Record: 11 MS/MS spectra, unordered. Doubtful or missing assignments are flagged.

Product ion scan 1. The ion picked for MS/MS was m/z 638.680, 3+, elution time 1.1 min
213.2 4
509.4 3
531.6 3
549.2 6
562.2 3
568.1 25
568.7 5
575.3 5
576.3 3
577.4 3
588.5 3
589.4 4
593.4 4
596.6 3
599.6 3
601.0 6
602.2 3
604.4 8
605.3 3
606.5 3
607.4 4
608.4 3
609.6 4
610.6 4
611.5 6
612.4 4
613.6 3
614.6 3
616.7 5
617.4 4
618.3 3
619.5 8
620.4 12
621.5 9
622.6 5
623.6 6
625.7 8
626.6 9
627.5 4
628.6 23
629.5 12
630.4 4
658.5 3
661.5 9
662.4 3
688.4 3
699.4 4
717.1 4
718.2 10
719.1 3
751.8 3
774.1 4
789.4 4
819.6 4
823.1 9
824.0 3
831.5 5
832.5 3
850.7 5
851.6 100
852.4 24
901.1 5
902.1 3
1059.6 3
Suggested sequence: LVGPLIEVM(+15.99)GSAGEELKR
How sure: very likely
Next best: none
Mods: oxidation on M9 | Molecular formula: C83H144N22O27S | Measured neutral mass: 1913.018 Da
Identified fragments:
851.6  y16²⁺
568.1  y16³⁺
718.2  y13²⁺
661.5  y12²⁺
823.1  y15²⁺
901.1  y17²⁺
593.4  b6
213.2  b2

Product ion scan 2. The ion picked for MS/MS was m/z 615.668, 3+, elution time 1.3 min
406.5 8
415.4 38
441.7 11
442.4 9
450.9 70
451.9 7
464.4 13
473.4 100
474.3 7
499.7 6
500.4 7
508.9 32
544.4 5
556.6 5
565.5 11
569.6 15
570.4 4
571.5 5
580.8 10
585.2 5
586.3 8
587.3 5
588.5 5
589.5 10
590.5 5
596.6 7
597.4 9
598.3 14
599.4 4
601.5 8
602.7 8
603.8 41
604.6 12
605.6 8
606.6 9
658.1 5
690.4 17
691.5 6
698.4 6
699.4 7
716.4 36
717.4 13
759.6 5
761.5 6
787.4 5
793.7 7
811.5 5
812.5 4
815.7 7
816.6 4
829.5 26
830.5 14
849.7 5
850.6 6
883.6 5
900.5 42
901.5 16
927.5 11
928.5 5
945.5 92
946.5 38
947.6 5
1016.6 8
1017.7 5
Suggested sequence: QFVEVIIAPSATEEALK
How sure: very likely
Next best: none
Mods: none | Molecular formula: C84H137N19O27 | Measured neutral mass: 1843.982 Da
Identified fragments:
473.4  y9²⁺
945.5  y9
450.9  b8²⁺
900.5  b8
415.4  b7²⁺
946.5  y9 isotope
716.4  b6
508.9  y10²⁺
829.5  b7
690.4  y6
901.5  b8 isotope
569.6  b11-H2O²⁺
830.5  b7 isotope
464.4  y9-H2O²⁺
717.4  b6 isotope
565.5  y11²⁺
927.5  y9-H2O
589.5  y5
1016.6  y10
586.3  b5-NH3
699.4  b6-NH3
761.5  y7
698.4  b6-H2O
691.5  y6 isotope
928.5  y9-H2O isotope
1017.7  y10 isotope
590.5  y5 isotope
811.5  b7-H2O

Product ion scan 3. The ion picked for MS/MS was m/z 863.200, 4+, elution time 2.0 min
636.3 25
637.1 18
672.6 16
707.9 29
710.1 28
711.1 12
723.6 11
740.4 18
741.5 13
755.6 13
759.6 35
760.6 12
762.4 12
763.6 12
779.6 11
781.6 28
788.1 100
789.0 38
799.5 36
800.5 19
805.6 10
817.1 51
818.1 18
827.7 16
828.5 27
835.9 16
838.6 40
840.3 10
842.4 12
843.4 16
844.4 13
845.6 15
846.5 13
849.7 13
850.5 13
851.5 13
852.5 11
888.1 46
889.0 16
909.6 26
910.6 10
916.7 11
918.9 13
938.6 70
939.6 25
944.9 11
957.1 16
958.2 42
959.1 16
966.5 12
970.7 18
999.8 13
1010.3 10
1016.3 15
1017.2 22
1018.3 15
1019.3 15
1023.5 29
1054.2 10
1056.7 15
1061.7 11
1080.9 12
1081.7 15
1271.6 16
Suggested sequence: FPIGISFPAGSGLVAFAAATGVM(+15.99)PLDM(+15.99)PESVLVR
How sure: very likely
Next best: none
Mods: oxidation on M23 and oxidation on M27 | Molecular formula: C158H249N37O45S2 | Measured neutral mass: 3448.771 Da
Identified fragments:
788.1  y14²⁺
938.6  b20²⁺
817.1  b17²⁺
888.1  b19²⁺
958.2  b21-H2O²⁺
838.6  y15²⁺
799.5  y7
759.6  y13²⁺
909.6  y17²⁺
800.5  y7 isotope
1271.6  y11
762.4  b7
1061.7  y9
944.9  y18²⁺
1054.2  y20²⁺

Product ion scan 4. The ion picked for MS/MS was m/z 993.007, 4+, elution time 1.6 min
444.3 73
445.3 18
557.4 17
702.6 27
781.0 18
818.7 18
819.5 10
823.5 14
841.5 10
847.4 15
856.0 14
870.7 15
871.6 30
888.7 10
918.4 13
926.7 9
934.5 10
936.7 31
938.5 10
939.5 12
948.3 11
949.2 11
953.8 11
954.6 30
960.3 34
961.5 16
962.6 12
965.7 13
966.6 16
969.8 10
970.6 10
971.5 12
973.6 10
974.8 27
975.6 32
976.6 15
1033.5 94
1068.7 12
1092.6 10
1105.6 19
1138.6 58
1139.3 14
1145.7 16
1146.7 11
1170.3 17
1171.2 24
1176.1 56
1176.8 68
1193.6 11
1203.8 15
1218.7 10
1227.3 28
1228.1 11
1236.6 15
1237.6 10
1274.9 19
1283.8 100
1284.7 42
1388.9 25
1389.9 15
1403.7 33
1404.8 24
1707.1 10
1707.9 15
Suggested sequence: QVSGDESYLDAAPLAELHAPAGM(+15.99)ILPITTGDYVIPVTK
How sure: very likely
Next best: none
Mods: oxidation on M23 | Molecular formula: C178H282N42O58S | Measured neutral mass: 3967.999 Da
Identified fragments:
1283.8  b25²⁺
444.3  y4
1403.7  y13
975.6  b19-H2O²⁺
1227.3  b24²⁺
702.6  y13²⁺
1388.9  b27²⁺
1404.8  y13 isotope
1105.6  y21²⁺
445.3  y4 isotope
557.4  y5
1236.6  b12
1068.7  b21²⁺
949.2  b18²⁺
1193.6  y11
934.5  y8
1707.1  b33²⁺
1237.6  b12 isotope
1092.6  y10
973.6  y9-H2O

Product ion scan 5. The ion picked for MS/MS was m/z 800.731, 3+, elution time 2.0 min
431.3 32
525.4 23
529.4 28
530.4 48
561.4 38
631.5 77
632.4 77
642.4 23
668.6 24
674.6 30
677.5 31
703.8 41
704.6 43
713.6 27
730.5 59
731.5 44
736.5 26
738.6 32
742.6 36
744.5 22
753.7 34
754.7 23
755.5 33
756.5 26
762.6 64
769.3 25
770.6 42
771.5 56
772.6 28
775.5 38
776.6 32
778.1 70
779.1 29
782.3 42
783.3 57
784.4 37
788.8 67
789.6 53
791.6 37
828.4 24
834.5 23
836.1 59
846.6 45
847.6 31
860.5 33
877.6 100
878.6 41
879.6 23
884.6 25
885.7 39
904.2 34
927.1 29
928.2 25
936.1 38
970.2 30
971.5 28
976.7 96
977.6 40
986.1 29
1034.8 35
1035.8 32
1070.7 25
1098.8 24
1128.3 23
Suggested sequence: QATAAVM(+15.99)VSM(+15.99)DDTAVFVTVVGQK
How sure: very likely
Next best: none
Mods: oxidation on M7 and oxidation on M10 | Molecular formula: C102H170N26O36S2 | Measured neutral mass: 2399.171 Da
Identified fragments:
877.6  y8
976.7  y9
631.5  y6
762.6  b15²⁺
836.1  b16²⁺
730.5  y7
530.4  y5
878.6  y8 isotope
977.6  y9 isotope
885.7  b17²⁺
936.1  b18²⁺
431.3  y4
677.5  b13²⁺
927.1  b18-H2O²⁺
668.6  b13-H2O²⁺
525.4  b6-NH3

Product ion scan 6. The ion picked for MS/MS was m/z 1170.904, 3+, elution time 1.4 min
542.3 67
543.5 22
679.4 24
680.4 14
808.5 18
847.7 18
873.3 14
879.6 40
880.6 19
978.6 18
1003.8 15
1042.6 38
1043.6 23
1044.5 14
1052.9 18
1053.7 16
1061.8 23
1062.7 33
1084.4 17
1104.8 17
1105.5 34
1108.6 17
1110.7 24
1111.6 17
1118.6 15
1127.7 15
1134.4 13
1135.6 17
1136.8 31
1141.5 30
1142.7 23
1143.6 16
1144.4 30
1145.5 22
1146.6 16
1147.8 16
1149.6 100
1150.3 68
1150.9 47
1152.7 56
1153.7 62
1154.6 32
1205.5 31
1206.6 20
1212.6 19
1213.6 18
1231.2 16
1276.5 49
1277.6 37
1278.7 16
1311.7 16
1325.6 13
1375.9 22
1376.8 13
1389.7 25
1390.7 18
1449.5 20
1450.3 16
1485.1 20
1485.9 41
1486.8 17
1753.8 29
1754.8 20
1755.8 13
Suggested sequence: VVEGTQFEC(+57.02)LKDTFVGPTLIAYSM(+15.99)EHPGAAAR
How sure: very likely
Next best: none
Mods: carbamidomethylation on C9 and oxidation on M24 | Molecular formula: C155H240N40O49S2 | Measured neutral mass: 3509.690 Da
Identified fragments:
542.3  y6
1153.7  b21²⁺
1276.5  y12
879.6  y17²⁺
1042.6  y10
1277.6  y12 isotope
1205.5  y11
1753.8  b15
1389.7  y13
1110.7  y21²⁺
679.4  y7
1043.6  y10 isotope
1061.8  b19²⁺
1375.9  y25²⁺
543.5  y6 isotope
1206.6  y11 isotope
1449.5  y26²⁺
1754.8  b15 isotope
1485.1  b26²⁺
1390.7  y13 isotope
808.5  y8
1135.6  a10
1231.2  y23²⁺
680.4  y7 isotope
873.3  b8-NH3

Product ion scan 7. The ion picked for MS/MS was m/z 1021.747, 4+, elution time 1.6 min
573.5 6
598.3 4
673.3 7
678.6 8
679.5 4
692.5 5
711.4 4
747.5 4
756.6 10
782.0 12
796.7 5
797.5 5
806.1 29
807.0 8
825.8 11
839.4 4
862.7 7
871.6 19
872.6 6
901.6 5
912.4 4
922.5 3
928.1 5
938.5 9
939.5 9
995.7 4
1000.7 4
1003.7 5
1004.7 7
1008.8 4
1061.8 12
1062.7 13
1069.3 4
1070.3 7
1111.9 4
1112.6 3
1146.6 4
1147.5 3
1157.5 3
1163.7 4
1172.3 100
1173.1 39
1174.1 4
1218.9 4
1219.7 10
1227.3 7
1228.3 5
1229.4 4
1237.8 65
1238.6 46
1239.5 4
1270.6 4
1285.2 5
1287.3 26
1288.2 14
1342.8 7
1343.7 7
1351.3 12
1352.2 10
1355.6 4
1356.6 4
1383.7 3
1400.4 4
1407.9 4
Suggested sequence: TGDVDGKPAAGGMLLQVMPAQNAQAEDFDHLAMLTETIK
How sure: toss-up
Next best: none
Measured neutral mass: 4082.959 Da
Identified fragments:
1172.3  y21²⁺
1237.8  y22²⁺
806.1  b17²⁺
1287.3  y23²⁺
871.6  b18²⁺
1351.3  y24²⁺
782.0  y21³⁺
825.8  y22³⁺
756.6  b16²⁺
673.3  b7
1270.6  b14
912.4  b10
1383.7  b15
1157.5  b13

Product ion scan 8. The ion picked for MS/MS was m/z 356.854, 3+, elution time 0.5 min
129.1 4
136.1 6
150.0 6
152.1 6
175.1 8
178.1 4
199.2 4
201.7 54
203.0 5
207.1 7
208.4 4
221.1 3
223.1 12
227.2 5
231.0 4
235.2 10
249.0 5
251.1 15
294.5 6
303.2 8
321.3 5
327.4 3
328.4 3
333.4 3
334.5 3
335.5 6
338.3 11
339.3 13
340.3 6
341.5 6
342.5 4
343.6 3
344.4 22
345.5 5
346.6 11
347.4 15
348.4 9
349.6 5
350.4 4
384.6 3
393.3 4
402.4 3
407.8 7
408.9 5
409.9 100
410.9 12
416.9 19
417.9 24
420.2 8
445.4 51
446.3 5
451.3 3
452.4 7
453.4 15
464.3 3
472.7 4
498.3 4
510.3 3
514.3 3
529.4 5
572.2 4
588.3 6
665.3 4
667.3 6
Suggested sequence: YAM(+15.99)VADVKR
How sure: near certain
Next best: none
Mods: oxidation on M3 | Molecular formula: C46H77N13O14S | Measured neutral mass: 1067.540 Da
Identified fragments:
201.7  y3²⁺
417.9  y7²⁺
344.4  y6²⁺
453.4  y8²⁺
235.2  b2
303.2  y2
175.1  y1
667.3  b6
588.3  y5
402.4  y3

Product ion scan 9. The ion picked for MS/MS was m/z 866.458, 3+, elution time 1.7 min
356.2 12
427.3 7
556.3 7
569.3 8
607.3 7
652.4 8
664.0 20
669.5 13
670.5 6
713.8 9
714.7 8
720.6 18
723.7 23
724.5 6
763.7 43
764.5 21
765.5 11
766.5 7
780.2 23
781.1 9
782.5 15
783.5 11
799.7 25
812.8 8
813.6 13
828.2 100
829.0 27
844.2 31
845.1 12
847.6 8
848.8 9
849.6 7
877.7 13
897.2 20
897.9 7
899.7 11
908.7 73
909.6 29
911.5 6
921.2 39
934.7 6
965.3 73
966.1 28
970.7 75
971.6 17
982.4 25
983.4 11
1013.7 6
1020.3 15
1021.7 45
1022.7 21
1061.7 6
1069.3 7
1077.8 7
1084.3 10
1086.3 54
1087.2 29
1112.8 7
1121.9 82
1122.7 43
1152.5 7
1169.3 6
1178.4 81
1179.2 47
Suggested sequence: NQLAELIEQINASGYGLTLGVHTR
How sure: very likely
Next best: none
Mods: none | Molecular formula: C113H185N33O37 | Measured neutral mass: 2596.352 Da
Identified fragments:
1121.9  y21²⁺
1178.4  y22²⁺
965.3  y18²⁺
908.7  y17²⁺
1086.3  y20²⁺
1021.7  y19²⁺
844.2  y16²⁺
723.7  y14²⁺
780.2  y15²⁺
782.5  b7
669.5  b6 or b12²⁺
356.2  b3
1084.3  b21-H2O²⁺
652.4  b6-NH3
569.3  y5
1152.5  b10
427.3  b4
556.3  b5
1169.3  y22-H2O²⁺
911.5  b8

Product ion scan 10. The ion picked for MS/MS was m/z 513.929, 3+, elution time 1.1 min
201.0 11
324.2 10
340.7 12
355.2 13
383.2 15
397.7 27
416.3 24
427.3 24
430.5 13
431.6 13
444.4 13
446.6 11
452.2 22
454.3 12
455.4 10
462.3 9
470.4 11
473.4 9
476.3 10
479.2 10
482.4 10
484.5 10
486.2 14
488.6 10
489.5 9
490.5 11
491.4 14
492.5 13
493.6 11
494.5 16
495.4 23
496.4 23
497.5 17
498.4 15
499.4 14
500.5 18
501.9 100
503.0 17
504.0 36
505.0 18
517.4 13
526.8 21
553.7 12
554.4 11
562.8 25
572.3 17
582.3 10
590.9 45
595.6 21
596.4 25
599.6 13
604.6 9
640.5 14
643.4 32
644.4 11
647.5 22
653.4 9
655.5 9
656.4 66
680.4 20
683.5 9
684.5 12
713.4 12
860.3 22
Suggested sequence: ELVGAENFYTGIAR
How sure: very likely
Next best: none
Mods: none | Molecular formula: C69H106N18O22 | Measured neutral mass: 1538.765 Da
Identified fragments:
590.9  y11-H2O²⁺ or b11²⁺
416.3  y4
860.3  b8
680.4  y6
517.4  y5
713.4  b7
324.2  b3-H2O
683.5  b13²⁺

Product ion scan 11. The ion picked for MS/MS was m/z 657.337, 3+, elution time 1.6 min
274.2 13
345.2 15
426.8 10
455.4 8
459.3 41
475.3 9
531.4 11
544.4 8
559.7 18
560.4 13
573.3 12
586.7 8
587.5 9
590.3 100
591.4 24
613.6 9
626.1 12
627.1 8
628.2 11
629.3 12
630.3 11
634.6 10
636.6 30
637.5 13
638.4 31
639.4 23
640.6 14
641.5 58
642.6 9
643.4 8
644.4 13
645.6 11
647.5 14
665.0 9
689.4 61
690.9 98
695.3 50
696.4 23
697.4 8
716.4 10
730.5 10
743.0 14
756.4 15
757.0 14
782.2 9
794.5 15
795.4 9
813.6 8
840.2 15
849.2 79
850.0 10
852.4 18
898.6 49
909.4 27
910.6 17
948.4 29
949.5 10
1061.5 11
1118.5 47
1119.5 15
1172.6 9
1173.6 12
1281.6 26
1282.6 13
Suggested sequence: LPIPDPEGELGYVMNAVR
How sure: very likely
Next best: none
Mods: none | Molecular formula: C88H140N22O27S | Measured neutral mass: 1968.989 Da
Identified fragments:
590.3  y5
690.9  b13²⁺
849.2  b16²⁺
689.4  y6
641.5  b12²⁺
898.6  b17²⁺
1118.5  b11
459.3  y4
948.4  b9
909.4  y8
1281.6  b12
591.4  y5 isotope
559.7  b11²⁺
852.4  y7
910.6  y8 isotope
345.2  y3
1119.5  b11 isotope
756.4  b14²⁺
1282.6  b12 isotope
274.2  y2
531.4  b10²⁺
1061.5  b10
426.8  y7²⁺
949.5  b9 isotope
455.4  y8²⁺
813.6  b15²⁺

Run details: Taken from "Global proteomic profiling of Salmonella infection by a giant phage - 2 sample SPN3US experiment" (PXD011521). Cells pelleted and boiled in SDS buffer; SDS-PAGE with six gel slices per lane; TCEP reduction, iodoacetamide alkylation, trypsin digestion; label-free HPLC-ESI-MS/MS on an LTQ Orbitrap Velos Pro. Protease used: trypsin. The measurements were made on LTQ Orbitrap Velos. Low-resolution MS/MS; allow 0.5 m/z on fragment masses.